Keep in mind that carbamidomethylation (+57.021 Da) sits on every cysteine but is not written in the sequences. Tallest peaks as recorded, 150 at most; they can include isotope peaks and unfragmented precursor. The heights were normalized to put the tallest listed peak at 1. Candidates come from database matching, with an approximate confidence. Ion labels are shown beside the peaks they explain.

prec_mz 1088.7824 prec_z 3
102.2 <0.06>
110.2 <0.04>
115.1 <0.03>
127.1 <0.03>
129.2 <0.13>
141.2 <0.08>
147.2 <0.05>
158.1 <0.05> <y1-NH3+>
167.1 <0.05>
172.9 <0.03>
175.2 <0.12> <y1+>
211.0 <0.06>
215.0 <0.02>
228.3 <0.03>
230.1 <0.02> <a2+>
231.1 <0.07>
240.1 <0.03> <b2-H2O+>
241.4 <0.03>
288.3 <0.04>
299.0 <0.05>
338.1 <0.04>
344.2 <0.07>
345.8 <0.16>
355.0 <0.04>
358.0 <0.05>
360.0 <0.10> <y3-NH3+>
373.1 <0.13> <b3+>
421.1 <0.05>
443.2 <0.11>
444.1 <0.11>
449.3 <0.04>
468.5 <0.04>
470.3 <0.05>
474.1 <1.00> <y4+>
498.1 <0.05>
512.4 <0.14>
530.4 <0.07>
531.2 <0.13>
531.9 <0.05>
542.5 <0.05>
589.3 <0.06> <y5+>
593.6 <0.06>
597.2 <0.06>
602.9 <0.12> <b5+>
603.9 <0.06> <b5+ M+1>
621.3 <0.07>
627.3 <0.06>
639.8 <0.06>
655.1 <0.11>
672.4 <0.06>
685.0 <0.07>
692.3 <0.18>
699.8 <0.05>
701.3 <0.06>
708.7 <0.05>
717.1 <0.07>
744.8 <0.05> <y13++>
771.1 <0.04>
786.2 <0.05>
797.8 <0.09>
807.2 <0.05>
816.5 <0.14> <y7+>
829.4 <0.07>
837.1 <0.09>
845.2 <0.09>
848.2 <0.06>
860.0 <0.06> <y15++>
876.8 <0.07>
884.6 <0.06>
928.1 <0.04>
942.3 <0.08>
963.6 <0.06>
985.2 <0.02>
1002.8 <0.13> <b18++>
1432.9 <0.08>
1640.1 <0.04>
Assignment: KEDDDGEIDDGEIDDDDLEEGEVKDPSDR
Posterior probability: 0.90
Matched intensity: 34%; Bonds covered: 9 of 28; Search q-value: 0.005; Precursor neutral mass: 3263.325 Da; Order not fixed by the main ion series: K1-D3, G6-D14, D17-L18, E19-E22, V23-K24, P26-D28

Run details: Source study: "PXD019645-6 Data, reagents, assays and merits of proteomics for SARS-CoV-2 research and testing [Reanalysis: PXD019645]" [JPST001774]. Proteins were proteolysed with trypsin. MS used: Orbitrap Fusion Lumos. Low-resolution MS/MS; allow 0.5 m/z on fragment masses.